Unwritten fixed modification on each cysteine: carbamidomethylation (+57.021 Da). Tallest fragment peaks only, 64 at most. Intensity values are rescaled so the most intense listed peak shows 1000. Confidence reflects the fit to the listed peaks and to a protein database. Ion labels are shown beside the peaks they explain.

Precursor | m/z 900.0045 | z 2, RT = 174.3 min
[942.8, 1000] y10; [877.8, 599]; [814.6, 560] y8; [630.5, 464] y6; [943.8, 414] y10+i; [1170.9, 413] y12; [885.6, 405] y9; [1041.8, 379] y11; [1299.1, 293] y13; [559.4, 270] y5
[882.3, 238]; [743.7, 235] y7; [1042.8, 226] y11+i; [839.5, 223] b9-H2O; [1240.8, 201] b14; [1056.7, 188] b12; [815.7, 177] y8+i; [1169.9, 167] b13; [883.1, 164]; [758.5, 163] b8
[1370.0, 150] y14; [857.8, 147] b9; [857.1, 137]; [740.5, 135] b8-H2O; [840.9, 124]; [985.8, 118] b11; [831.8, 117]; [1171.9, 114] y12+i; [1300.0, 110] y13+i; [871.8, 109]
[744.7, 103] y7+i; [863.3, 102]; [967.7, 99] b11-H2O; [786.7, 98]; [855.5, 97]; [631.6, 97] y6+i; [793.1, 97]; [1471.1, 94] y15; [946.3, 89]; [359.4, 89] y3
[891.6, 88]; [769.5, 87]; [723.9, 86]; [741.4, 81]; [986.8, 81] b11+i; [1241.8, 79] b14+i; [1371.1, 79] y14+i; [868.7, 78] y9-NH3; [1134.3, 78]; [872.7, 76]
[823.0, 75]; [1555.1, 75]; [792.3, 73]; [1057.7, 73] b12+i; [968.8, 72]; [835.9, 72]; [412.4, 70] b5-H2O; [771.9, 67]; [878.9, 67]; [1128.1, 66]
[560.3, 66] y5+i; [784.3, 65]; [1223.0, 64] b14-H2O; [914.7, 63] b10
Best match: AGSLTAQEVGAALASLLAR
Match confidence: confident, 99%
Modifications: none | Chemical formula: C77H135N23O26 | Calculated mass: 1797.9949 Da | Mass error: -0.2 ppm | Explained intensity: 71% | Backbone bonds with an ion: 12 of 18 | Residues the ladder does not order: A1-L4, S15-L16, L17-R19

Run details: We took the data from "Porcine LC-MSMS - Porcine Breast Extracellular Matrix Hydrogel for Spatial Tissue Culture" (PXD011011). The biological source of the sample is Sus scrofa domesticus. Experimental condition: material: decellularized breast fatty tissue extracellular matrix. The digestion used trypsin. Tandem mass spectra were obtained on LTQ Orbitrap Elite. Fragment masses are of low resolution, good to about 0.5 m/z.